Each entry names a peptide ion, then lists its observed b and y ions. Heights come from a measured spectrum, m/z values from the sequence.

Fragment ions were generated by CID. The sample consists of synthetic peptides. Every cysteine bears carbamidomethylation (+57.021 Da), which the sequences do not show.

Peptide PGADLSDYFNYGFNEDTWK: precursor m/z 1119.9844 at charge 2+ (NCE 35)
m/z 333.19 h 3 ann y2 / m/z 341.15 h 11 ann b4 / m/z 434.24 h 6 ann y3 / m/z 454.23 h 6 ann b5 / m/z 541.26 h 4 ann b6 / m/z 549.27 h 8 ann y4 / m/z 656.29 h 39 ann b7 / m/z 678.31 h 4 ann y5 /
m/z 792.35 h 24 ann y6 / m/z 819.35 h 8 ann b8 / m/z 849.86 h 11 ann y13 2+ / m/z 893.37 h 4 ann y14 2+ / m/z 939.42 h 16 ann y7 / m/z 949.92 h 4 ann y15 2+ / m/z 966.42 h 19 ann b9 / m/z 996.44 h 100 ann y8 /
m/z 1007.43 h 3 ann y16 2+ / m/z 1042.95 h 2 ann y17 2+ / m/z 1071.46 h 7 ann y18 2+ / m/z 1080.46 h 26 ann b10 / m/z 1159.51 h 38 ann y9 / m/z 1243.53 h 20 ann b11 / m/z 1273.55 h 66 ann y10 / m/z 1420.62 h 50 ann y11 /
m/z 1447.62 h 10 ann b13 / m/z 1561.66 h 7 ann b14 / m/z 1583.68 h 58 ann y12 / m/z 1690.70 h 7 ann b15 / m/z 1698.71 h 23 ann y13 / m/z 1785.74 h 31 ann y14 / m/z 1805.73 h 23 ann b16 / m/z 1898.82 h 15 ann y15 /
m/z 1906.78 h 3 ann b17

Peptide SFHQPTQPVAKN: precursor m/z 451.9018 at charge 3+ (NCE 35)
m/z 261.16 h 1 ann y2 / m/z 264.66 h 43 ann y5 2+ / m/z 328.69 h 2 ann y6 2+ / m/z 332.19 h 13 ann y3 / m/z 349.67 h 11 ann b6 2+ / m/z 372.17 h 1 ann b3 / m/z 379.21 h 1 ann y7 2+ / m/z 413.70 h 59 ann b7 2+ /
m/z 427.74 h 2 ann y8 2+ / m/z 431.26 h 20 ann y4 / m/z 462.22 h 1 ann b8 2+ / m/z 500.23 h 2 ann b4 / m/z 511.76 h 4 ann b9 2+ / m/z 528.31 h 100 ann y5 / m/z 547.27 h 1 ann b10 2+ / m/z 560.30 h 2 ann y10 2+ /
m/z 611.32 h 3 ann b11 2+ / m/z 656.37 h 4 ann y6 / m/z 698.33 h 4 ann b6 / m/z 826.38 h 14 ann b7

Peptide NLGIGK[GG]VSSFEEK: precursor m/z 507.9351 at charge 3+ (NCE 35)
m/z 228.13 h 8 ann b2 / m/z 276.16 h 1 ann y2 / m/z 285.16 h 3 ann b3 / m/z 363.67 h 2 ann y6 2+ / m/z 398.24 h 4 ann b4 / m/z 413.20 h 1 ann y7 2+ / m/z 442.25 h 1 ann b8 2+ / m/z 552.27 h 1 ann y4 /
m/z 559.30 h 1 ann b10 2+ / m/z 562.78 h 8 ann y9 2+ / m/z 619.32 h 4 ann y10 2+ / m/z 623.82 h 1 ann b11 2+ / m/z 639.30 h 5 ann y5 / m/z 647.84 h 100 ann y11 2+ / m/z 704.38 h 3 ann y12 2+ / m/z 726.33 h 7 ann y6 /
m/z 825.40 h 2 ann y7

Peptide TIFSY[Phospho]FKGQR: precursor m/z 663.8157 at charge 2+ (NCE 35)
m/z 215.14 h 4 ann b2 / m/z 303.18 h 2 ann y2 / m/z 360.20 h 11 ann y3 / m/z 362.21 h 2 ann b3 / m/z 439.70 h 3 ann y6 2+ / m/z 483.22 h 6 ann y7 2+ / m/z 488.29 h 4 ann y4 / m/z 556.75 h 100 ann y8 2+ /
m/z 613.29 h 4 ann y9 2+ / m/z 635.36 h 11 ann y5 / m/z 692.27 h 1 ann b5 / m/z 839.34 h 1 ann b6 / m/z 878.39 h 6 ann y6 / m/z 965.42 h 14 ann y7 / m/z 967.43 h 2 ann b7 / m/z 1112.49 h 19 ann y8 /
m/z 1152.51 h 1 ann b9